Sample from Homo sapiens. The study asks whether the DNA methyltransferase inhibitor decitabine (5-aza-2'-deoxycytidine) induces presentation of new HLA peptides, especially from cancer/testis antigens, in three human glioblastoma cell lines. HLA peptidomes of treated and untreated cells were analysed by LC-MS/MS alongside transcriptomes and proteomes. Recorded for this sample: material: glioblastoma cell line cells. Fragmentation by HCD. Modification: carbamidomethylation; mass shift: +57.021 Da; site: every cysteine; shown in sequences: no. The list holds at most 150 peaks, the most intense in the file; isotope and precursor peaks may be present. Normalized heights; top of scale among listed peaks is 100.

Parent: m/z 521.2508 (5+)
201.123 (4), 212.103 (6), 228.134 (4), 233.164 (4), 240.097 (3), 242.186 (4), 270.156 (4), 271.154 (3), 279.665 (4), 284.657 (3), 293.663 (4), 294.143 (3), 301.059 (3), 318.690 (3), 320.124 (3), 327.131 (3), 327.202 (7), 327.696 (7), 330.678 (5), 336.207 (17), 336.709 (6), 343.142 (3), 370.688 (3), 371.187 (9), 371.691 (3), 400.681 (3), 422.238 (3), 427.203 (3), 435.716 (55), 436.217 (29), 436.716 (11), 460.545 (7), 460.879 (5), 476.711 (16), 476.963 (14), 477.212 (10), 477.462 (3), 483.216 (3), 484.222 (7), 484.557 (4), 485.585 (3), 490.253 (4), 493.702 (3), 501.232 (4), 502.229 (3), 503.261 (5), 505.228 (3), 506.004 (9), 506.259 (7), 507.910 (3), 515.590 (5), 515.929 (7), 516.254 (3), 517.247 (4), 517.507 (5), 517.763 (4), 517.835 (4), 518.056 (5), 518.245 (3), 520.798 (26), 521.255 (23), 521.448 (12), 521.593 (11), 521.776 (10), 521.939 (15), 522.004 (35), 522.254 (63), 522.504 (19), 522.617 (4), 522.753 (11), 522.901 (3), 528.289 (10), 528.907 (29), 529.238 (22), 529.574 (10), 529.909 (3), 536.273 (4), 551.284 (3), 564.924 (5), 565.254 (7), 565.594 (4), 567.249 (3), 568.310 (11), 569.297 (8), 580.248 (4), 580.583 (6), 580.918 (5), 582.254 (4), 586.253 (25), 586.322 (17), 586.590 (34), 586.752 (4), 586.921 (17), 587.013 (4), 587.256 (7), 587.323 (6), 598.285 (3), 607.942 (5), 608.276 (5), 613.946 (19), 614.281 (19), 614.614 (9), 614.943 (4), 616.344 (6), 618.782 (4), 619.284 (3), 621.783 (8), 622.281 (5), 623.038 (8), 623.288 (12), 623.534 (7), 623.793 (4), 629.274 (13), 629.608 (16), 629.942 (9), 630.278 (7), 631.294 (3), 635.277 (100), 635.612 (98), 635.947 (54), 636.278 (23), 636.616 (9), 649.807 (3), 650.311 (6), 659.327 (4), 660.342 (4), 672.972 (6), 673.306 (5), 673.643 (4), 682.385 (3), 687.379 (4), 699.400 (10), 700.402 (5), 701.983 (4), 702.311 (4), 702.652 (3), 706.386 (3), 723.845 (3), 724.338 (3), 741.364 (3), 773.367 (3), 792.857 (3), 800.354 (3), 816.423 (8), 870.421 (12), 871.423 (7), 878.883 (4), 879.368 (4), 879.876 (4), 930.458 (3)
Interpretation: LKEQSIFGDHRDEEEETHM(+15.99)KK - 99%
Modifications: oxidation on M19 | Mass error: +1.8 ppm | Explained intensity: 38% | Cleavages seen: 10 of 20 | From protein: Drebrin (DBN1, Q16643) | Location: 251-271 | Organism: Homo sapiens | Stretches of unproven order: L1-K2, E3-Q4, R11-E16, T17-H18, M19-K21
Fragment assignments:
422.24  y3
660.34  y5
330.68  y5++
483.22  y11+++
792.86  y12++
528.91  y12+++
567.25  y13+++
878.88  y14++
586.25  y14+++
635.28  y15+++
672.97  y16+++
701.98  y17+++
242.19  b2
586.32  b5
293.66  b5++
699.40  b6
580.25  y9-NH3++
568.31  b5-H2O
569.30  b5-NH3
284.66  b5-H2O++
682.39  b6-NH3
320.12  int(FGD)
529.24  y12+++ iso1
529.57  y12+++ iso2
529.91  y12+++ iso3
586.59  y14+++ iso1
586.92  y14+++ iso2
587.26  y14+++ iso3
635.61  y15+++ iso1
635.95  y15+++ iso2
636.28  y15+++ iso3
673.31  y16+++ iso1
673.64  y16+++ iso2
700.40  b6 iso1
702.31  y17+++ iso1